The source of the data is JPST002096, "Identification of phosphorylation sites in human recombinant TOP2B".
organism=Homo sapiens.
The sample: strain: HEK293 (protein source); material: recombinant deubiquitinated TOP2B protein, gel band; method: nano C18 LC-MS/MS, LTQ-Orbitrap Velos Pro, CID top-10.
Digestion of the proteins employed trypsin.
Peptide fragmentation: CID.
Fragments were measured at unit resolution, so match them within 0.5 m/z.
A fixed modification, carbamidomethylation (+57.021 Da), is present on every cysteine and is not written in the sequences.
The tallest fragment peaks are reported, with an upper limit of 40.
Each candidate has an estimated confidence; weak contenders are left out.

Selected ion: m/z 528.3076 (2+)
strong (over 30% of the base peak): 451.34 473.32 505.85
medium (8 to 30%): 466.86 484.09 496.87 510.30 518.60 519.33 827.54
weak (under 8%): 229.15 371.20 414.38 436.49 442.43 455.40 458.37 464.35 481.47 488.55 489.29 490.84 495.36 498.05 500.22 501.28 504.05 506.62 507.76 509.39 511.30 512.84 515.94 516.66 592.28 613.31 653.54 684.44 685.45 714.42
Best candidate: VEITELPVR
Confidence: 85%
Modifications: none; Formula: C47H82N12O15; Calculated mass: 1054.6023 Da; Precursor mass error: -1.5 ppm; Backbone bonds with an ion: 4 of 8; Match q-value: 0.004; Protein: DNA topoisomerase 2-beta (TOP2B, Q02880); Location: 942-950; Organism: Homo sapiens; Measured neutral mass: 1054.601 Da; Order not fixed by the main ion series: V1-E2, E5-L6, P7-R9
What each peak is: b2 at 229.15, y3 at 371.20, y7²⁺ at 414.38, precursor-H2O²⁺ at 519.33, y5 at 613.31, b6 at 685.45, y6 at 714.42, y7 at 827.54